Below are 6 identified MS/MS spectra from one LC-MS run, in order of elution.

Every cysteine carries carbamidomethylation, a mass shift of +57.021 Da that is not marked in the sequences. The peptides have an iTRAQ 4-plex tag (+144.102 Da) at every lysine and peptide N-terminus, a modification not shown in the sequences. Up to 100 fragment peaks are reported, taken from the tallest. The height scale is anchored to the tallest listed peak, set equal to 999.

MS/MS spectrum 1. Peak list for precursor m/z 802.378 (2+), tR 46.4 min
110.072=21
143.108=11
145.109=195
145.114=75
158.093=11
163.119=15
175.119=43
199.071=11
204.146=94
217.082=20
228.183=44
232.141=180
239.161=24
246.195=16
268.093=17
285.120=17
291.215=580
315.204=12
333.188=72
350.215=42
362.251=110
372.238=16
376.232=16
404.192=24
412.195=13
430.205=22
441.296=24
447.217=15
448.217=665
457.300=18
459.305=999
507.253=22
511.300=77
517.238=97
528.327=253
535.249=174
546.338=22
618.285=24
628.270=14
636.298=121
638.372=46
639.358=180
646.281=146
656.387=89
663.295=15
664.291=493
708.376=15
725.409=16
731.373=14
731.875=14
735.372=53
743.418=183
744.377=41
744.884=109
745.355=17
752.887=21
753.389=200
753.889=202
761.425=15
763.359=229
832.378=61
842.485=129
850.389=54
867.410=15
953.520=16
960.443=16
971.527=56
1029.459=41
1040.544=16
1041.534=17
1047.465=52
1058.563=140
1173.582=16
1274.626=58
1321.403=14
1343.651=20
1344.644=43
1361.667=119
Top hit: STDSEVSQS[+79.9663]PAK
Chance of being right: 0.98
Species: Mus musculus
Annotation: 459.305 = y3, 448.217 = b3, 291.215 = y1, 664.291 = b5, 528.327 = y4-H3PO4, 763.359 = b6, 753.889 = prec-H3PO4++ isotope, 753.389 = prec-H3PO4++, 145.109 = tag ion, 743.418 = y6-H3PO4, 232.141 = b1, 535.249 = b4, 646.281 = b5-H2O, 1058.563 = y9-H3PO4, 842.485 = y7-H3PO4, 636.298 = a5, 362.251 = y2, 517.238 = b4-H2O, 204.146 = a1, 656.387 = y5-H3PO4, 333.188 = b2, 832.378 = b7-H2O, 1274.626 = y11-H3PO4, 971.527 = y8-H3PO4, 850.389 = b7, 1047.465 = b9-H3PO4, 441.296 = y3-H2O, 430.205 = b3-H2O, 507.253 = a4, 217.082 = internal TD, 745.355 = b6-H2O, 1173.582 = y10-H3PO4, 960.443 = b8-H2O, 412.195 = y6-H2O++, 199.071 = internal TD-H2O

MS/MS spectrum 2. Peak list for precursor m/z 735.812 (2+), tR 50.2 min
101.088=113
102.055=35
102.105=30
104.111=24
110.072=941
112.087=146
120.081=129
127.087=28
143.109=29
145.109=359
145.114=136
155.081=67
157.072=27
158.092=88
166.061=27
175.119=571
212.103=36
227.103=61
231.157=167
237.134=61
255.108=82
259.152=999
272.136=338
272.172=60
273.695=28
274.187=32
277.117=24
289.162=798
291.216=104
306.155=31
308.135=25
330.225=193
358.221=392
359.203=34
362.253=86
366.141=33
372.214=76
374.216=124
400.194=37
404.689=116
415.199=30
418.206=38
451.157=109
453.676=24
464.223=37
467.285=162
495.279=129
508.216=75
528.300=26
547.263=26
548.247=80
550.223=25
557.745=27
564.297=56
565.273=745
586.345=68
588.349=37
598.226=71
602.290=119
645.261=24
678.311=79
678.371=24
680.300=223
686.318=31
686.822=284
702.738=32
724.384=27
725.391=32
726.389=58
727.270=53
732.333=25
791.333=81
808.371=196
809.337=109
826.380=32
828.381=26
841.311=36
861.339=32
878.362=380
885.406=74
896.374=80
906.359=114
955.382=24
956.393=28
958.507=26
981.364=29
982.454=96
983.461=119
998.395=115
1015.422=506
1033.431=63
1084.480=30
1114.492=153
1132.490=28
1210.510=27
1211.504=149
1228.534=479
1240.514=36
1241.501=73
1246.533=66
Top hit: NVHS[+79.9663]EDFENR
Chance of being right: 0.99
Species: Mus musculus
Annotation: 259.152 = b1, 110.072 = Imm-H, 289.162 = y2, 565.273 = y4, 175.119 = y1, 1015.422 = y8-H3PO4, 358.221 = b2, 878.362 = y7-H3PO4, 145.109 = tag ion, 272.136 = y2-NH3, 686.822 = prec-H3PO4++, 680.300 = y5, 808.371 = b6-H3PO4, 330.225 = a2, 231.157 = a1, 467.285 = a3, 1114.492 = y9-H3PO4, 112.087 = Imm-R-NH3, 120.081 = Imm-F, 495.279 = b3, 404.689 = b6-H3PO4++, 809.337 = y6, 158.092 = y1-NH3, 548.247 = y4-NH3, 508.216 = y8-H3PO4++, 598.226 = y9-NH3++, 237.134 = internal VH, 564.297 = b4-H3PO4, 418.206 = y3, 400.194 = y3-H2O, 102.055 = Imm-E, 1084.480 = b8-H3PO4, 557.745 = y9-H3PO4++, 547.263 = y4-H2O, 277.117 = internal FE, 453.676 = b6++

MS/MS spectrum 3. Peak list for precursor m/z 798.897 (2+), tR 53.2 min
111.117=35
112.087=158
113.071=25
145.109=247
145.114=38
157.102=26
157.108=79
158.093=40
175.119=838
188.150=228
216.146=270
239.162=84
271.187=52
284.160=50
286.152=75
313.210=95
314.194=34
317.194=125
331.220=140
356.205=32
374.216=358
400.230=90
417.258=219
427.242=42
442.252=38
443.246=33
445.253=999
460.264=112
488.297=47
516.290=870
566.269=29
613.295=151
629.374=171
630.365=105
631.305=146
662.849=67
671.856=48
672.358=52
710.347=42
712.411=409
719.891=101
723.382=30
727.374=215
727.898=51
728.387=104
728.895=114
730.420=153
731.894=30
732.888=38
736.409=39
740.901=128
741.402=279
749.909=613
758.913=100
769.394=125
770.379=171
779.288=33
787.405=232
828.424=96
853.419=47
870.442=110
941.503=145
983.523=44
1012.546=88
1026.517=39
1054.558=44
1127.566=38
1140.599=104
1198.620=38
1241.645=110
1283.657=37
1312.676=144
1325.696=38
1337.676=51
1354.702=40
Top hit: ATGAALT[+79.9663]PTEERR
Chance of being right: 0.95
Species: Mus musculus
Annotation: 445.253 = b4, 516.290 = b5, 175.119 = y1, 749.909 = prec-H3PO4++, 712.411 = b7-H3PO4, 374.216 = b3, 216.146 = b1, 145.109 = tag ion, 787.405 = y6, 188.150 = a1, 417.258 = a4, 770.379 = y6-NH3, 629.374 = b6, 112.087 = Imm-R-NH3, 613.295 = internal PTEER, 331.220 = y2, 317.194 = b2, 769.394 = y6-H2O, 460.264 = y3, 870.442 = y7-H3PO4, 313.210 = y2-H2O, 157.108 = y1-H2O, 286.152 = internal ER, 662.849 = b12-H3PO4++, 488.297 = a5, 983.523 = y8-H3PO4, 1054.558 = y9-H3PO4, 427.242 = b4-H2O, 158.093 = y1-NH3, 442.252 = y3-H2O, 314.194 = y2-NH3, 356.205 = b3-H2O

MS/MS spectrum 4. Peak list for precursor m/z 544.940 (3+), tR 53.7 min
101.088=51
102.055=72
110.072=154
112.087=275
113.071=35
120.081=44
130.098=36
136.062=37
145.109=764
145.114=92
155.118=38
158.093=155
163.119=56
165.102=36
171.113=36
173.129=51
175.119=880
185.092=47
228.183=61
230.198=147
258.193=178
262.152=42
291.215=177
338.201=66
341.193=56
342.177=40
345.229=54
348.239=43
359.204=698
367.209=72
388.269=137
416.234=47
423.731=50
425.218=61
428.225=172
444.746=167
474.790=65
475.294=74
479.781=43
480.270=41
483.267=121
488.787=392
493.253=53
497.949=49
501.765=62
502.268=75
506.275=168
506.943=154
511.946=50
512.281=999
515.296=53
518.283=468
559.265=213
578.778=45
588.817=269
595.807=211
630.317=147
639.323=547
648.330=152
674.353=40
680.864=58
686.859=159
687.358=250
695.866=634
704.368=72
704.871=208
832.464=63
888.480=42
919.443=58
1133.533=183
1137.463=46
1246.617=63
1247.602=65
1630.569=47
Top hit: LSTSNGKMS[+79.9663]PSR
Chance of being right: 0.99
Species: Mus musculus
Annotation: 512.281 = prec-H3PO4+++, 175.119 = y1, 145.109 = tag ion, 359.204 = y3, 639.323 = y11-H3PO4++, 488.787 = b7++, 112.087 = Imm-R-NH3, 588.817 = b9-H3PO4++, 559.265 = y5-H3PO4, 595.807 = y10-H3PO4++, 258.193 = b1, 428.225 = y4-H3PO4, 444.746 = y7-H3PO4++, 158.093 = y1-NH3, 230.198 = a1, 630.317 = b5-NH3, 502.268 = y8-H3PO4++ isotope, 704.368 = b6, 501.765 = y8-H3PO4++, 680.864 = b11-H3PO4++, 341.193 = y3-H2O, 345.229 = b2, 515.296 = b4-H2O, 185.092 = internal PS, 416.234 = y6-H3PO4++, 479.781 = b7-H2O++, 888.480 = y7-H3PO4, 262.152 = y2, 480.270 = b7-NH3++, 342.177 = y3-NH3

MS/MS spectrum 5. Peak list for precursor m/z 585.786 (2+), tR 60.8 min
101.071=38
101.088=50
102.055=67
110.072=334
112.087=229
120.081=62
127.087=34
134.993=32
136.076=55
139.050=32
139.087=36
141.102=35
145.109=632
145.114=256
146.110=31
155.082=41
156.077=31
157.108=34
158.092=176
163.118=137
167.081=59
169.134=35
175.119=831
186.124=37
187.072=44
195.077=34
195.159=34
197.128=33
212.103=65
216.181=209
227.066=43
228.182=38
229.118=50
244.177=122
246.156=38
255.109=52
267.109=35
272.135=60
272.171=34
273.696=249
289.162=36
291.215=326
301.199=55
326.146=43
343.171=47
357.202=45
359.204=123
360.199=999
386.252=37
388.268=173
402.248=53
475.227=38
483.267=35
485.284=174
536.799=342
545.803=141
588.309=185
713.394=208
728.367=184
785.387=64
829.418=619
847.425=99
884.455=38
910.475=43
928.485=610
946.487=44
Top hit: VTGT[+79.9663]LDANR
Chance of being right: 0.99
Species: Mus musculus
Annotation: 360.199 = y3, 175.119 = y1, 145.109 = tag ion, 829.418 = y8-H3PO4, 536.799 = prec-H3PO4++, 112.087 = Imm-R-NH3, 216.181 = a1, 713.394 = b6-H3PO4, 588.309 = y5, 728.367 = y7-H3PO4, 158.092 = y1-NH3, 485.284 = b4-H3PO4, 244.177 = b1, 272.135 = y2-NH3, 402.248 = b3, 229.118 = internal LD, 343.171 = y3-NH3, 187.072 = internal DA, 475.227 = y4, 289.162 = y2, 157.108 = y1-H2O, 146.110 = tag ion isotope

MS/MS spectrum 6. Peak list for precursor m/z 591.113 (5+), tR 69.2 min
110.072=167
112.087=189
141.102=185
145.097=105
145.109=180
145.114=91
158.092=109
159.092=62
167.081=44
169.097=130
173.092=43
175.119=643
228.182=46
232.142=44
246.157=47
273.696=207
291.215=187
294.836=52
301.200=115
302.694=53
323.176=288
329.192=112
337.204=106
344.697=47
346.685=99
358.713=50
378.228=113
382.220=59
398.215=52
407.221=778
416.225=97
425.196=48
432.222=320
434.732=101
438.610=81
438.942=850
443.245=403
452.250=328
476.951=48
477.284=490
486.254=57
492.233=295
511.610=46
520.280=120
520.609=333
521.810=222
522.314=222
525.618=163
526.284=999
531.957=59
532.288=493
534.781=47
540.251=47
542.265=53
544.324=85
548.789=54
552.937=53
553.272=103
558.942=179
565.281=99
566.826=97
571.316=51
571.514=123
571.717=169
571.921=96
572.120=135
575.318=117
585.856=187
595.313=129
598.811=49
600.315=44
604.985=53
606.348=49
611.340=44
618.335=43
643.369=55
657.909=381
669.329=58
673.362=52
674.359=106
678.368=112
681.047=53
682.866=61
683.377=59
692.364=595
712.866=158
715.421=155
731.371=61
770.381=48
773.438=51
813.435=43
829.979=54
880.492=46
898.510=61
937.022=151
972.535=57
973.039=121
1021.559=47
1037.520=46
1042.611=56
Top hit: TADGRVS[+79.9663]PAGGTLDDKPKEQLQR
Chance of being right: 0.99
Species: Mus musculus
Annotation: 438.942 = y8+++, 407.221 = b7-H3PO4++, 175.119 = y1, 477.284 = y9+++, 657.909 = y8++, 432.222 = b3, 323.176 = b5++, 521.810 = y7++, 522.314 = y7++ isotope, 112.087 = Imm-R-NH3, 145.109 = tag ion, 571.717 = prec-H3PO4^5 isotope, 712.866 = b14-H3PO4++, 715.421 = y9++, 937.022 = y14++, 572.120 = prec-H3PO4^5 3rd isotope, 571.514 = prec-H3PO4^5, 973.039 = y15++ isotope, 158.092 = y1-NH3, 571.921 = prec-H3PO4^5 2nd isotope, 544.324 = y4, 972.535 = y15++, 1042.611 = y7, 681.047 = y16+++, 673.362 = y5, 598.811 = b12-H3PO4++, 770.381 = b15-H3PO4++, 246.157 = b1, 540.251 = b9++, 600.315 = internal DDKP, 813.435 = b7-H3PO4

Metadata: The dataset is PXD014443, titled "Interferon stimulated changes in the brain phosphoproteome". Source species: Mus musculus. Digest: trypsin. Note that the instrument was Q Exactive.